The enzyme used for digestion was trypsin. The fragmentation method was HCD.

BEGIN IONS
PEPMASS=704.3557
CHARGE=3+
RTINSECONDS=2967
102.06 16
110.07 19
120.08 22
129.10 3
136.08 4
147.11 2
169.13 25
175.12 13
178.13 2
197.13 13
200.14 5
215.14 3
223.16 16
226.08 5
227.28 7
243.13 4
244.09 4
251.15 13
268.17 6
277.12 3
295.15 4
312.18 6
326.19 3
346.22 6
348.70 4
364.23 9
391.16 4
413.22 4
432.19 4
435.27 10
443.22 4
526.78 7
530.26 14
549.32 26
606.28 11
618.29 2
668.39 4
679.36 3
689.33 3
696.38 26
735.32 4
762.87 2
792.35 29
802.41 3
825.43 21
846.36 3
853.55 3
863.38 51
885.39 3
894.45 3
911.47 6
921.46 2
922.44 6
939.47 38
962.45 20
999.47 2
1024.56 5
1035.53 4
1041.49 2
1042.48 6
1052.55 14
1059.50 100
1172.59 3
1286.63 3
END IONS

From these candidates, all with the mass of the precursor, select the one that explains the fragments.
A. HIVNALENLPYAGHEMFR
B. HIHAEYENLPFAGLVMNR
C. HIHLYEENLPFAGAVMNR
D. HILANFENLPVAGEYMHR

The answer is HILANFENLPVAGEYMHR, option D.

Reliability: very high, 99%
Fragment matches:
m/z 1059.50: y(9)+
m/z 863.38: y(7)+
m/z 939.47: b(8)+
m/z 792.35: y(6)+
m/z 696.38: b(6)+
m/z 549.32: b(5)+
m/z 169.13: PV-CO internal
m/z 120.08: imm F
m/z 825.43: b(7)+
m/z 962.45: y(8)+
m/z 110.07: imm H
m/z 102.06: imm E
m/z 223.16: a(2)+
m/z 1052.55: b(9)+
m/z 530.26: y(9)++
m/z 175.12: y(1)+
m/z 251.15: b(2)+
m/z 197.13: PV internal
m/z 606.28: y(4)+
m/z 435.27: b(4)+
m/z 364.23: b(3)+
m/z 526.78: b(9)++
m/z 346.22: b(3)-H2O+
m/z 1042.48: y(9)-NH3+
m/z 268.17: PVA internal
m/z 922.44: b(8)-NH3+
m/z 911.47: a(8)+
m/z 312.18: y(2)+
m/z 226.08: EN-H2O internal
m/z 1024.56: a(9)+
m/z 244.09: EN internal
m/z 413.22: b(7)++
m/z 432.19: y(7)++
m/z 443.22: y(3)+
m/z 668.39: a(6)+
m/z 735.32: y(5)+
m/z 391.16: NFE internal
m/z 295.15: y(2)-NH3+
m/z 136.08: imm Y
m/z 1035.53: b(9)-NH3+
m/z 348.70: b(6)++
m/z 1286.63: y(11)+
m/z 846.36: y(7)-NH3+
m/z 277.12: FE internal
m/z 1172.59: y(10)+
m/z 679.36: b(6)-NH3+
m/z 921.46: b(8)-H2O+
m/z 1041.49: y(9)-H2O+